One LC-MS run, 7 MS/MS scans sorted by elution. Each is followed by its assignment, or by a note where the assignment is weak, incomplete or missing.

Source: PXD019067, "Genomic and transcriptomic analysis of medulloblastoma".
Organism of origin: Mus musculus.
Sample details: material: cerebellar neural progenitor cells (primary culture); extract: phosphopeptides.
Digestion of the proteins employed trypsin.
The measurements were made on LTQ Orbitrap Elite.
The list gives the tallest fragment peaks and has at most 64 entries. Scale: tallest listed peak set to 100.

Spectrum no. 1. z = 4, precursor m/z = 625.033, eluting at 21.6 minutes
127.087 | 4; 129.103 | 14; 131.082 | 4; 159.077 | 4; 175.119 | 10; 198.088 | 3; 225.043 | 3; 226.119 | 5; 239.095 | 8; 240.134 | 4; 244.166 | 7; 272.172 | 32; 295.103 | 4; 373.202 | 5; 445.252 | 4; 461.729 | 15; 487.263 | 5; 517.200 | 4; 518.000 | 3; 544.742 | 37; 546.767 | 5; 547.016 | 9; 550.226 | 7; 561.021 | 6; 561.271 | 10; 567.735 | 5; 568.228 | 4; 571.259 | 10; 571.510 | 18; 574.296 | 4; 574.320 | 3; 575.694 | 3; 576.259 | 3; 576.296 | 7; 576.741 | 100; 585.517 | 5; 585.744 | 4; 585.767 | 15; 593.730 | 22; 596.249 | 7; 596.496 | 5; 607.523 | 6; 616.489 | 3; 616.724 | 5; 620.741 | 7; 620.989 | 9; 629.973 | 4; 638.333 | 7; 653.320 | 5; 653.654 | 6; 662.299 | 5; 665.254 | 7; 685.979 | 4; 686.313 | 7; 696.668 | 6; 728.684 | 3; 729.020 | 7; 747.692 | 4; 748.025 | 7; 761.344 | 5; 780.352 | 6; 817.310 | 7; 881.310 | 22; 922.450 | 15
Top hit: ASGPEAC(cam)RPES(ph)PQKPGGHEAAGAR, probability 85%; else AS(ph)GPEAC(cam)RPESPQKPGGHEAAGAR, probability 5%
The fragments leave the site open.
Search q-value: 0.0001
Measured neutral mass: 2496.103 Da
Fragment assignments, taking the likeliest candidate:
y21⁴⁺ M+1	571.510
y10²⁺	461.729
y10	922.450
y1	175.119
y21⁴⁺	571.259
y13²⁺	638.333
y19³⁺ M+1	686.313
y22³⁺	780.352
y18³⁺	662.299
y22⁴⁺	585.517
y21³⁺	761.344
y5	445.252
y19³⁺	685.979
b2	159.077
y6	574.296
a2	131.082
b3-H2O	198.088

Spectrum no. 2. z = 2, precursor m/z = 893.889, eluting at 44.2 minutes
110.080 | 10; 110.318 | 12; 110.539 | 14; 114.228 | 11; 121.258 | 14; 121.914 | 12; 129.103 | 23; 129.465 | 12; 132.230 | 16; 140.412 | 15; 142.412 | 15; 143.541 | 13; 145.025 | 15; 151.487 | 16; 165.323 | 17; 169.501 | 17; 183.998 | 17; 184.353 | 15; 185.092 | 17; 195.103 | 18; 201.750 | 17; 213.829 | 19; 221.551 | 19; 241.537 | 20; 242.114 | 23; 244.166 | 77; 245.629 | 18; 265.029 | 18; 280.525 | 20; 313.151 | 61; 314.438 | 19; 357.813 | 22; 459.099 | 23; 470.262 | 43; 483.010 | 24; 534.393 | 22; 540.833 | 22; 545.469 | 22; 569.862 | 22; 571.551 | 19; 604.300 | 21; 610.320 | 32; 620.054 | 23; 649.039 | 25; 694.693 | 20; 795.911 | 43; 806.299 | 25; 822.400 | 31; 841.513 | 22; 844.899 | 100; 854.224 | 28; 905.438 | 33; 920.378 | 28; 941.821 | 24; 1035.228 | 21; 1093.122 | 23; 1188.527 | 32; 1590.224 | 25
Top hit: TASAVAGKT(ph)PDAS(ph)PEPK, probability 85%
Taxon: Mus musculus
Measured neutral mass: 1785.763 Da
Fragment assignments:
prec-H3PO4²⁺	844.899
y2	244.166
b4-H2O	313.151
y4	470.262
y11-H3PO4	1188.527
y6-H3PO4	610.320
y8-H3PO4	822.400
y8	920.378
y7-NH3	806.299
b3-H2O	242.114
y1-H2O	129.103

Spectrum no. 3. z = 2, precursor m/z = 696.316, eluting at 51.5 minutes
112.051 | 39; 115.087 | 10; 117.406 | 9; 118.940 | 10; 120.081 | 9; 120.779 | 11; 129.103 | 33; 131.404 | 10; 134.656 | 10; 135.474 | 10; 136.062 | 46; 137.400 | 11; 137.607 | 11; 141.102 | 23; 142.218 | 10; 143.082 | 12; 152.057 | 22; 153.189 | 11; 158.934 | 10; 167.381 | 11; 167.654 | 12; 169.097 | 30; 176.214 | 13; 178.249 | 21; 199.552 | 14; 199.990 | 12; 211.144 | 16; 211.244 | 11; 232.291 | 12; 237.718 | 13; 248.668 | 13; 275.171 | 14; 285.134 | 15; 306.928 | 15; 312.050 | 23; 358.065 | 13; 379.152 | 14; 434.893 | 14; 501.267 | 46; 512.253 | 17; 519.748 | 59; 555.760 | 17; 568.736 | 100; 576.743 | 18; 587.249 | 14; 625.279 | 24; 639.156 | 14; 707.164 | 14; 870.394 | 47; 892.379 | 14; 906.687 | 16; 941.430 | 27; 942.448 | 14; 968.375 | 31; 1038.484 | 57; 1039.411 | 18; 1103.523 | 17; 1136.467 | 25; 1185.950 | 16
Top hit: AALPAGEGGS(ph)PEGAK, probability 90%
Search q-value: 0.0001
Measured neutral mass: 1390.617 Da
Fragment assignments:
y12²⁺	568.736
y12-H3PO4²⁺	519.748
y12-H3PO4	1038.484
y10-H3PO4	870.394
y5	501.267
y1-H2O	129.103
y10	968.375
y11-H3PO4	941.430
y12	1136.467
y13²⁺	625.279
y11	1039.411
y3	275.171
b2	143.082
a2	115.087

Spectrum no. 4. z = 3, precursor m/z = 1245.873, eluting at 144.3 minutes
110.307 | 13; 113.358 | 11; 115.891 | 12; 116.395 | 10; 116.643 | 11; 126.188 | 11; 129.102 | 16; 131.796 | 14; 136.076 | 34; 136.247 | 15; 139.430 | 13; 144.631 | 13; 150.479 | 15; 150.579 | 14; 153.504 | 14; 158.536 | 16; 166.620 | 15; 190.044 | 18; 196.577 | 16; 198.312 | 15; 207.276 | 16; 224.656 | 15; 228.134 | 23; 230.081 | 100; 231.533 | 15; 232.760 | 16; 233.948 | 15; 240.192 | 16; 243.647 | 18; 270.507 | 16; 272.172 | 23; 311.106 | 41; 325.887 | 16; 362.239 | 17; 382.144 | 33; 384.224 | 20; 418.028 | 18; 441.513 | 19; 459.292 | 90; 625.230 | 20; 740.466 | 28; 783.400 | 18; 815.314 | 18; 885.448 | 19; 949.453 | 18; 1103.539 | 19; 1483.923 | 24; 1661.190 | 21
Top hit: YM(ox)AENPTAGVVQEEEEDNLEYDS(ph)DGNPIAPSKK, probability 40%; else YM(ox)AENPTAGVVQEEEEDNLEY(ph)DSDGNPIAPSKK, probability 10%; else YM(ox)AENPT(ph)AGVVQEEEEDNLEYDSDGNPIAPSKK, probability 10%
The fragments leave the site open.
Measured neutral mass: 3734.597 Da
Fragment assignments, taking the likeliest candidate:
y4	459.292
b2	311.106
imm(Y)	136.076
b3	382.144
y7	740.466
int. AGV	228.134
int. GVVQ	384.224
b5	625.230
y3	362.239
y1-H2O	129.102

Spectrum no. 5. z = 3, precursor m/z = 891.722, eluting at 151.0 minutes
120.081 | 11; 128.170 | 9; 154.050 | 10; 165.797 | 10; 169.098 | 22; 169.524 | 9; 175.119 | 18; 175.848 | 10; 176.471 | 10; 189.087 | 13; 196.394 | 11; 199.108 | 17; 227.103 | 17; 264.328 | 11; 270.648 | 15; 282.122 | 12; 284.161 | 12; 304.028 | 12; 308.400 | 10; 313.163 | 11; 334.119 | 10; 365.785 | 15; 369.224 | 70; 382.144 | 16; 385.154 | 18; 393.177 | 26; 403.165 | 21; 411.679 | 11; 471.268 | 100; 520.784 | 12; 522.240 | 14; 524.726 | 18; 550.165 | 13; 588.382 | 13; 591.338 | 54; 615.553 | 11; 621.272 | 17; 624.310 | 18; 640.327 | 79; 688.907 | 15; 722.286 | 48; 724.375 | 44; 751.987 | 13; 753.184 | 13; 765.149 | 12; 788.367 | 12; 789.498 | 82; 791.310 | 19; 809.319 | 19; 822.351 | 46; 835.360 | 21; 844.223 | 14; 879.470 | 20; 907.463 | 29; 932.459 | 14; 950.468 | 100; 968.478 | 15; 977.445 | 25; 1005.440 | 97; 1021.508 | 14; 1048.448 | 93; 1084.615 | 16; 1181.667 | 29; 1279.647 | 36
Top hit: SRS(ph)PVDSPVPASM(ox)FAPEPSS(ph)PGAAR, probability 75%; else S(ph)RSPVDSPVPASM(ox)FAPEPSS(ph)PGAAR, probability 10%; else SRS(ph)PVDSPVPASM(ox)FAPEPS(ph)SPGAAR, probability 5%
The fragments leave the site open.
Taxon: Mus musculus
Measured neutral mass: 2672.144 Da
Fragment assignments, taking the likeliest candidate:
y5	471.268
y10-H3PO4	950.468
b9	1005.440
y10	1048.448
b6	722.286
y8	822.351
y8-H3PO4	724.375
b9-H3PO4	907.463
a9	977.445
int. PA	169.098
y8-NH3²⁺	403.165
b7-H2O	791.310
b7	809.319
y10²⁺	524.726
y1	175.119
b6-H3PO4	624.310
int. PE	227.103
int. PE-CO	199.108
int. PASM(ox)FA	621.272
int. SM(ox)F	382.144
y6-H3PO4²⁺	270.648
y11-H3PO4	1021.508
int. SPV	284.161
y8²⁺	411.679
b3-H3PO4	313.163
imm(F)	120.081

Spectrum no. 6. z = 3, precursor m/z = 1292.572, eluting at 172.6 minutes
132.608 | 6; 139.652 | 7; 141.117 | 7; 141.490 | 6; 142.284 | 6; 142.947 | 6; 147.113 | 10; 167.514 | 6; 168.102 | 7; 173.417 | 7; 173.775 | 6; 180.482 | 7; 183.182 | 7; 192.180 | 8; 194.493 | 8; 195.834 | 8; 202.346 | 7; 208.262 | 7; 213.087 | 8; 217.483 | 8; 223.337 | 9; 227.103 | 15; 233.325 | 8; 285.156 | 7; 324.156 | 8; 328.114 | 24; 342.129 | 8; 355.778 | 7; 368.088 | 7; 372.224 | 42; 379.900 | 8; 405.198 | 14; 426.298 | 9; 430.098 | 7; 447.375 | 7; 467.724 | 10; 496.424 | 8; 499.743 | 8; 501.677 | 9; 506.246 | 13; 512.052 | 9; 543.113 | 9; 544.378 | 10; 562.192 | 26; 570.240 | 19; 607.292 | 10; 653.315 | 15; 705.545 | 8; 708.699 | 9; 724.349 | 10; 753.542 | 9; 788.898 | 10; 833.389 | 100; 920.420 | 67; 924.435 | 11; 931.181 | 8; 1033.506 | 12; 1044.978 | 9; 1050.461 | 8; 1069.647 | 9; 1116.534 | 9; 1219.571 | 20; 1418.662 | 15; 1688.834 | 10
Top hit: APS(ph)PEPPTEEVAAETNSTPDDLEAQDALSPETTEEK, probability 85%
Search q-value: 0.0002
Taxon: Mus musculus
Measured neutral mass: 3874.694 Da
Fragment assignments:
y7	833.389
y8	920.420
b5	562.192
int. PDD	328.114
y11	1219.571
int. PDDLE	570.240
y13	1418.662
int. PPTEEV	653.315
y3	405.198
y4	506.246
y9	1033.506
y5	607.292
y1	147.113
y19²⁺	1044.978
int. PEP	324.156

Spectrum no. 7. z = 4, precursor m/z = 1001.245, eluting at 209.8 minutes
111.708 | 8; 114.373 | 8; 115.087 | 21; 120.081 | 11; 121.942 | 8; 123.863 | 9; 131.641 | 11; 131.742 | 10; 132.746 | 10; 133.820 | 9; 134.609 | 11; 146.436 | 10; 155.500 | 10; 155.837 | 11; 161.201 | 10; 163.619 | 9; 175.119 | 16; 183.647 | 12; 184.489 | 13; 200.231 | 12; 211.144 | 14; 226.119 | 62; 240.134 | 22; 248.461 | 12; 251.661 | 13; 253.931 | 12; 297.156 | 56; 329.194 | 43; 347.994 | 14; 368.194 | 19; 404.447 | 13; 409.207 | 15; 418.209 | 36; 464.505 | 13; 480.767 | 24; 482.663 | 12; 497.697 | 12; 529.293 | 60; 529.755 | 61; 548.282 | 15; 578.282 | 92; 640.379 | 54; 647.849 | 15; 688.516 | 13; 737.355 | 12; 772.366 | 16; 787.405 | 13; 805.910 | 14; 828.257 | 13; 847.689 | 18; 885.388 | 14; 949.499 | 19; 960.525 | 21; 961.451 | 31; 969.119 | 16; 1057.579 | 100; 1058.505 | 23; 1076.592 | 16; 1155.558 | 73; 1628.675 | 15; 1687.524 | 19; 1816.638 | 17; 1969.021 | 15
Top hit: EKS(ph)PPAAAAYGPPLTPQPSPLSELPQAAPPPGS(ph)PTLPGR, probability 60%
Measured neutral mass: 4000.951 Da
Fragment assignments:
y11-H3PO4	1057.579
y11²⁺	578.282
y11	1155.558
int. PQ	226.119
y10²⁺	529.755
y11-H3PO4²⁺	529.293
int. PQA	297.156
y6	640.379
y3	329.194
y9	961.451
y10-H3PO4²⁺	480.767
y10	1058.505
b2-H2O	240.134
y10-H3PO4	960.525
int. PQAA	368.194
y1	175.119
b9-H2O	885.388
int. PL	211.144